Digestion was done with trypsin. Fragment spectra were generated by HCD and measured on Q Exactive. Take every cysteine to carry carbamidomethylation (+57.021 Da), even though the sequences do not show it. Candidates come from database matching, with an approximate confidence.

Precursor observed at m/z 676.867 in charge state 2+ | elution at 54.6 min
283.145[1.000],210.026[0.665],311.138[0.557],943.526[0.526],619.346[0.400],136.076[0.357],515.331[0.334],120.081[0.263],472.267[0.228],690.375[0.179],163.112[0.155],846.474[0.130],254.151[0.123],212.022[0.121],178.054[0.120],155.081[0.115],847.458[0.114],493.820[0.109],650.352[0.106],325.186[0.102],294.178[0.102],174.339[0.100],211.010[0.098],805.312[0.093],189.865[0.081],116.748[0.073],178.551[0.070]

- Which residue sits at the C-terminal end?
  K, lysine.

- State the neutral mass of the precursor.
  The value is 1351.719 Da, the product of (m/z − 1.00728) and 2.

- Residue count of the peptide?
  The peptide is 12 residues long.

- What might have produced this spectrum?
  FYVPGVAPVEFK
Probability: 0.99

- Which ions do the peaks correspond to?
  m/z 283.15: a2
m/z 311.14: b2
m/z 943.53: y9
m/z 619.35: y5
m/z 136.08: Imm-Y
m/z 120.08: Imm-F
m/z 472.27: y9^2+
m/z 690.38: y6
m/z 846.47: y8
m/z 254.15: internal-VPG
m/z 155.08: internal-PG
m/z 325.19: internal-PGVA
m/z 294.18: y2

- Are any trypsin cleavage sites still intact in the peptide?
  Zero.